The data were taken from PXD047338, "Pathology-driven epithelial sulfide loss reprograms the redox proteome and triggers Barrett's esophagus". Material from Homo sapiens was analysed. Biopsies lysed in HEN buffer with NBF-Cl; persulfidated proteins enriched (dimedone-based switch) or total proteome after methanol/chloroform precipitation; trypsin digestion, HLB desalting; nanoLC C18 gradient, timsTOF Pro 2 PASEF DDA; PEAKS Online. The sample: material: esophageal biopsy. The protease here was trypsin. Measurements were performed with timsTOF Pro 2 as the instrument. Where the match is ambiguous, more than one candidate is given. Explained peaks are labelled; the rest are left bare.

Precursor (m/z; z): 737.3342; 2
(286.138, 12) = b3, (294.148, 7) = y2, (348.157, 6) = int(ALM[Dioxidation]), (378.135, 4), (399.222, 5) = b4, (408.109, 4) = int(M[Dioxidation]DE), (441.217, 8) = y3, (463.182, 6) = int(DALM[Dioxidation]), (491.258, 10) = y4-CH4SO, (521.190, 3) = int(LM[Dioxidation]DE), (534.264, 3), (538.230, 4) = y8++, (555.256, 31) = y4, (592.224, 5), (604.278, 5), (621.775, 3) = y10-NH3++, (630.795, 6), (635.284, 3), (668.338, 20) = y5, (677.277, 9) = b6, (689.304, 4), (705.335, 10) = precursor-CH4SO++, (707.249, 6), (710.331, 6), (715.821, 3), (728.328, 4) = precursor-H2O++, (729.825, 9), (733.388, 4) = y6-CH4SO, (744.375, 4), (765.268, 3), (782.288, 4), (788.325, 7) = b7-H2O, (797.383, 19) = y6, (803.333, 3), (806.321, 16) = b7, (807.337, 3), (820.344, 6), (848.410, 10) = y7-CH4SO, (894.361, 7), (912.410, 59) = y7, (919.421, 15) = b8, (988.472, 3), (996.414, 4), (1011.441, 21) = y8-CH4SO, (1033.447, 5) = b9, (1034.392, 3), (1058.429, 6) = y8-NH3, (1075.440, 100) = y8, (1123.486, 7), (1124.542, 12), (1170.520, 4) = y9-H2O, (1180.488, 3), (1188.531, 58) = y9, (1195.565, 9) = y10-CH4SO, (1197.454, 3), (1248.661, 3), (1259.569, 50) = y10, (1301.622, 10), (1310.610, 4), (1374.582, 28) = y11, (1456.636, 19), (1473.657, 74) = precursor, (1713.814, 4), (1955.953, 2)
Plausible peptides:
1) VDALM[Dioxidation]DEINFM[Oxidation]K (high)
Chemical formula: C62H100N14O23S2; Precursor mass error: +0.8 ppm; From protein: Keratin, type II cytoskeletal 5 (KRT5, P13647); Location: 293-304; Taxon: Homo sapiens; Neutral mass: 1472.654 Da; Order not shown by the fragments: M11-K12